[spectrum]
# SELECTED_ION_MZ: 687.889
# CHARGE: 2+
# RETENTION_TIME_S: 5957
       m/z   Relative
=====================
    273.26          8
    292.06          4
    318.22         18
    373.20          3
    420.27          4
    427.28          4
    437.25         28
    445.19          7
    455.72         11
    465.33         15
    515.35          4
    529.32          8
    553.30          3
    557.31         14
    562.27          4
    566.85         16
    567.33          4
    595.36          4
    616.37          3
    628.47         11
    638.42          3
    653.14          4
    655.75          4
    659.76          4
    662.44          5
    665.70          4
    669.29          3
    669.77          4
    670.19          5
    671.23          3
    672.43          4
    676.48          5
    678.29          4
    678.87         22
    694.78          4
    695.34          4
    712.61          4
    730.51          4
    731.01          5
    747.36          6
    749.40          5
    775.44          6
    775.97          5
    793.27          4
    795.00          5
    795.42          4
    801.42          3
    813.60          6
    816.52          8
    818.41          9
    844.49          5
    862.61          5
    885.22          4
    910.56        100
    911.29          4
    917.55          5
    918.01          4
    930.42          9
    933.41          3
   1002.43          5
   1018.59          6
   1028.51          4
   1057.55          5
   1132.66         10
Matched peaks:
| m/z | ion |
|---|---|
| 557.31 | y5 |
| 628.47 | y6 +A |
| 813.60 | y8 +NA |
| 910.56 | y9 +P |
| 455.72 | y9^2 |
| 1057.55 | y10 +F |
| 529.32 | y10^2 |
| 318.22 | b3 +LGF |
| 465.33 | b4 +F |
| 562.27 | b5 +P |
| 676.48 | b6 +N |
| 747.36 | b7 +A |
| 818.41 | b8 +A |
| 1028.51 | b10 +PI |
| 795.42 | y8-H2O |
| 801.42 | b8-NH3 |
| 437.25 | a4 |
| 678.87 | precursor-H2O^2 |
Peptide call: LGFFPNAAPITVK - 0.99
Modifications: none | Molecular formula: C67H103N15O16 | Share of listed intensity explained: 55% | Bonds covered: 7 of 12 | Precursor neutral mass: 1373.763 Da | Stretches of unproven order: L1-F3, P9-I10, T11-K13

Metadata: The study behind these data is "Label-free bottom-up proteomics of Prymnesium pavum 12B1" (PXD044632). The sample derives from Prymnesium parvum. Sample details: strain: 12B1; material: lyophilized cell pellet; extract: tryptic peptides (urea/SDS lysate). The proteins were cleaved with trypsin. These are CID spectra acquired on Orbitrap Fusion. The fragment scans are low resolution (about ±0.5 m/z).